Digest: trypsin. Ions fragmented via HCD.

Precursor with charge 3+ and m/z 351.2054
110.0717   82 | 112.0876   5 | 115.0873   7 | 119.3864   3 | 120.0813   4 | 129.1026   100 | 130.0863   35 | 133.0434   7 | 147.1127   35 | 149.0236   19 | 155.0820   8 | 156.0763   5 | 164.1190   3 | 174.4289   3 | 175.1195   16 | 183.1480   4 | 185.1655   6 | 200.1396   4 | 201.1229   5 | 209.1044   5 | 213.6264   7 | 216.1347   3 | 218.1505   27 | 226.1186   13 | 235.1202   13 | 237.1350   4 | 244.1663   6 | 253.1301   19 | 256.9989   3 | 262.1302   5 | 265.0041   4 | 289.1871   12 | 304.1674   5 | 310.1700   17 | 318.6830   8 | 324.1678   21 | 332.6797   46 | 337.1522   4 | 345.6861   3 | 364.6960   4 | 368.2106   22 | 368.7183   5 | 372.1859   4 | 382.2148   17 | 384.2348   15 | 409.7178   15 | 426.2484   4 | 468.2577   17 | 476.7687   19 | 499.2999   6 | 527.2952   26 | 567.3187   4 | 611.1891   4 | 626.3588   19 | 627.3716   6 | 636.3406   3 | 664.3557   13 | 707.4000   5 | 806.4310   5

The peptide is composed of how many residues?
Its length is 9 residues.

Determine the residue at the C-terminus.
Lysine, written K.

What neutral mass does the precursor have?
Neutral mass: 1050.594 Da; formula: (m/z − 1.00728) × 3.

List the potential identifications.
VQRLEHAAK (99%)

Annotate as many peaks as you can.
m/z 110.07: immonium H
m/z 112.09: immonium R-17
m/z 129.10: y(1)-18
m/z 130.09: y(1)-17
m/z 147.11: y(1)
m/z 200.14: a(2)
m/z 201.12: y(2)-17
m/z 213.63: y(4)^2
m/z 218.15: y(2)
m/z 289.19: y(3)
m/z 382.21: b(6)^2
m/z 384.23: b(3)
m/z 426.25: y(4)
m/z 468.26: y(8)-17^2
m/z 476.77: y(8)^2
m/z 527.30: internal-QRLE
m/z 626.36: b(5)